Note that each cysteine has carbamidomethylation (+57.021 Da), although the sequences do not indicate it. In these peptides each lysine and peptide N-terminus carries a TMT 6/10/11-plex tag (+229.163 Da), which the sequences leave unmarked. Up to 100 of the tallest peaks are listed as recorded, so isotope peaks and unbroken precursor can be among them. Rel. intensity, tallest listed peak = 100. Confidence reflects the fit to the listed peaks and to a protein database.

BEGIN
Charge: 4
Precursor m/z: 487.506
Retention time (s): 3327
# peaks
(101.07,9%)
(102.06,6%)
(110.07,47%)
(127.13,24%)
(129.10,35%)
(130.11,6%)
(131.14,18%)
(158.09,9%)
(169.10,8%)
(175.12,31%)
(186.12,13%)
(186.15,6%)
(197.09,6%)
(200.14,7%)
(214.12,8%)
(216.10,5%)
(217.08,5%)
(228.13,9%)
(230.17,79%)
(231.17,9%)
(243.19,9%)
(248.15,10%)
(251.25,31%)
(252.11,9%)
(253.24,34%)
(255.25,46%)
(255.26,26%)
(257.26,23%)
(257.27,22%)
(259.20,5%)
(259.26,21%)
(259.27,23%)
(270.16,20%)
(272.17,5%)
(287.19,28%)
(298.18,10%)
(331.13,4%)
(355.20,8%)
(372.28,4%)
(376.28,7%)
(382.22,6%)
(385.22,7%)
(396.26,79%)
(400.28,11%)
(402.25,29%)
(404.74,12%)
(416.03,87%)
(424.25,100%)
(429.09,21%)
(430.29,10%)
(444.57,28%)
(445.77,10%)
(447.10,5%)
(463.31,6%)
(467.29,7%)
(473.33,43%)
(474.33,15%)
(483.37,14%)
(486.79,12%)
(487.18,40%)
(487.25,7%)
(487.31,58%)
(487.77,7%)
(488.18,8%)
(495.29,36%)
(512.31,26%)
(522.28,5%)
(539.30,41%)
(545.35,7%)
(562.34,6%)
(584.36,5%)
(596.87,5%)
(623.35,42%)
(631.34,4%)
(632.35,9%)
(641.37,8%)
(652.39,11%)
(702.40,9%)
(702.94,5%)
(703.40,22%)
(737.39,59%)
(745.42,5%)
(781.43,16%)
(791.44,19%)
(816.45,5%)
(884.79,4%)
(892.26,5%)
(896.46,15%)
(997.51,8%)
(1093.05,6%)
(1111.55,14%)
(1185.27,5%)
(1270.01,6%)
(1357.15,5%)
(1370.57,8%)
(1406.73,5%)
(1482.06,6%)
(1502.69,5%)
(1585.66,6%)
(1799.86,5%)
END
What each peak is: 175.12 (y1 +R), 402.25 (y3 +NL), 539.30 (y4 +H), 270.16 (y4++), 652.39 (y5 +I), 781.43 (y6 +E), 896.46 (y7 +D), 997.51 (y8 +T), 1111.55 (y9 +N), 287.19 (b1 +G), 424.25 (b2 +H), 495.29 (b3 +A), 248.15 (b3++), 623.35 (b4 +Q), 737.39 (b5 +N), 158.09 (y1-NH3), 385.22 (y3-NH3), 522.28 (y4-NH3), 382.22 (y6-H2O++), 259.20 (a1), 396.26 (a2), 467.29 (a3), 186.12 (int NV-CO), 200.14 (int NL-CO), 214.12 (int NV), 216.10 (int NT), 217.08 (int TD), 228.13 (int NL), 252.11 (int HN), 331.13 (int NTD), 101.07 (Imm-Q), 102.06 (Imm-E), 110.07 (Imm-H), 230.17 (intact tag), 127.13 (reporter ion), 131.14 (reporter ion), 231.17 (intact tag 13C)
Matches:
* GHAQNVNTDEIHNLR (very high, 99%)
Modified residues: only the fixed ones
Theoretical neutral mass: 1945.9921 Da
Bond coverage: 13 of 14
Taxon: Cyprinodon variegatus
Observed mass: 1945.995 Da
Specificity: one end was not made by the enzyme
Order taken from the database: N13-L14

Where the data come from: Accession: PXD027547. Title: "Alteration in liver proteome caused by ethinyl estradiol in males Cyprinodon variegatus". organism=Cyprinodon variegatus. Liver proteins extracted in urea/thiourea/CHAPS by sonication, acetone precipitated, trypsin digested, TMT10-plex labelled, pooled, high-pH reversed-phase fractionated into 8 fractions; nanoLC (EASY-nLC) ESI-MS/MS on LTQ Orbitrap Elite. Experimental condition: run type: fraction series; material: liver; sex: male; TMT mix: 5 ethinyl estradiol 100 ng/L pools and 5 solvent control (DMSO) pools; time: 7 days exposure. Digested with trypsin. Recorded on LTQ Orbitrap Elite.